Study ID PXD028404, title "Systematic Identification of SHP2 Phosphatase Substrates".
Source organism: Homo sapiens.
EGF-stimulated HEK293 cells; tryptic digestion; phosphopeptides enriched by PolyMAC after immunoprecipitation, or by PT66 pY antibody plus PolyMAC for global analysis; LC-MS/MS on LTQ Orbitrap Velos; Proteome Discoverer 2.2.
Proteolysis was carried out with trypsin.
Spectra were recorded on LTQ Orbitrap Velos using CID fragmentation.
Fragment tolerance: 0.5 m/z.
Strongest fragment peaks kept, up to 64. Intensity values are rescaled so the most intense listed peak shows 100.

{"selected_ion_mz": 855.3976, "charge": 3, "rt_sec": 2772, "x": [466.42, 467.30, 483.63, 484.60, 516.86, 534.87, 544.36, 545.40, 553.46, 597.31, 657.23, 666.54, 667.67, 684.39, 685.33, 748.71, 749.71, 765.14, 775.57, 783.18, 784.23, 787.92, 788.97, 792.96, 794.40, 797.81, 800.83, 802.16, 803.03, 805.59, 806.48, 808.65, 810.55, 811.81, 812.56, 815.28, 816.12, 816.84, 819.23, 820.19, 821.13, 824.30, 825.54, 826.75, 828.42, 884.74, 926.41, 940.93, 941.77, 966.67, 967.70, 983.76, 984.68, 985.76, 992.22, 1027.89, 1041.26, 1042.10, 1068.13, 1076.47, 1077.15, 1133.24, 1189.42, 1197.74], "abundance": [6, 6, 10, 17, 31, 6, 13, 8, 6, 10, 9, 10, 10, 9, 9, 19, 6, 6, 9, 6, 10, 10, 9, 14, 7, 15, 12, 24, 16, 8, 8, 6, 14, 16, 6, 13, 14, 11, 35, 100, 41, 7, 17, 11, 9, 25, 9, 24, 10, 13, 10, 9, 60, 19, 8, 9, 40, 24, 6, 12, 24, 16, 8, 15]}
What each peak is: y20++ = 1041.26, y17++ = 884.74, b5+ = 484.60, y22++ = 1133.24, b8+ = 797.81, y23++ = 1197.74, y10+ = 966.67, y10+ M+1 = 967.70, b7-H2O+ = 666.54, y20-H3PO4++ = 992.22
Best match: VAELALSLS[+79.9663]STSDDEPPSSVSHGAK (0.65) / VAELALSLSSTS[+79.9663]DDEPPSSVSHGAK (0.10) / VAELALSLSS[+79.9663]TSDDEPPSSVSHGAK (0.05) / VAELALSLSST[+79.9663]SDDEPPSSVSHGAK (0.05) / another sequence or form (0.15)
Protein: Cap-specific mRNA (nucleoside-2'-O-)-methyltransferase 1 (CMTR1, Q8N1G2)